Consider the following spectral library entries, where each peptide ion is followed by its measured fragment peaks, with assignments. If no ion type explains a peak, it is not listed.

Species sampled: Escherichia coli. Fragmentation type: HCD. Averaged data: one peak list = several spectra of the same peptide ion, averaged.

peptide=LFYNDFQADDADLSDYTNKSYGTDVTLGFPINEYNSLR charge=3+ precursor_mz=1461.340
375.237 4 y3
377.144 5 int. NDF
393.141 13 int. YND
424.225 3 b3
425.190 3 int. FYN
489.284 4 y4
635.288 3 b5-H2O
636.269 6 b5-NH3
652.345 11 y5
653.303 10 b5
781.382 7 y6
782.370 4 b6-H2O
783.343 3 b6-NH3
800.361 5 b6
895.426 17 y7
928.420 4 b7
1008.508 5 y8
1088.525 6 y9-NH3
1105.569 100 y9
1252.638 18 y10
1292.616 4 y11-NH3
1309.650 64 y11
1415.581 3 b12
1422.748 21 y12
1423.733 16 y12 M+1
1523.780 32 y13
1622.839 16 y14
1737.858 7 y15
1895.962 12 y17
Estimated probability: 99%

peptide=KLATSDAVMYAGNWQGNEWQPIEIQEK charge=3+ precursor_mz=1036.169
129.102 15 y1-H2O
130.065 11 y2-NH3²⁺
136.076 15 imm Y
147.113 6 y1
159.092 34 imm W
183.150 7 int. PI-CO
211.144 5 int. PI
258.145 7 y2-H2O
276.156 8 y2
315.146 10 int. WQ
340.187 14 int. PIE
386.203 12 y3-H2O
387.186 14 y3-NH3
404.214 18 y3
517.299 21 y4
616.329 5 b6
646.341 26 y5
687.366 7 b7
710.370 6 int. PIEIQE
758.440 5 a8
786.437 20 b8
856.478 100 y7
917.479 19 b9
966.524 5 y8-H2O
967.513 18 y8-NH3
984.535 9 y8
1080.539 12 b10
1151.582 9 b11
1170.619 14 y9
1322.646 11 b13
1470.720 16 y12
1508.710 5 b14
Estimated probability: 99%

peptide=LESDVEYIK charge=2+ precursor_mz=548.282
84.045 6 imm E-H2O
84.081 7 imm K-NH3
86.097 100 imm L/I
88.039 4 imm D
102.055 11 imm E
129.102 9 y1-H2O
130.086 7 y1-NH3
136.076 10 imm Y
147.113 12 y1
187.107 5 int. DV-CO
215.104 3 int. DV
215.139 33 a2
229.118 6 int. VE
243.133 11 b2
260.196 6 y2
293.112 3 int. EY
302.134 7 int. SDV
344.144 2 int. DVE
392.181 3 int. VEY
423.259 5 y3
552.303 3 y4
651.371 3 y5
853.429 5 y7
Estimated probability: 99%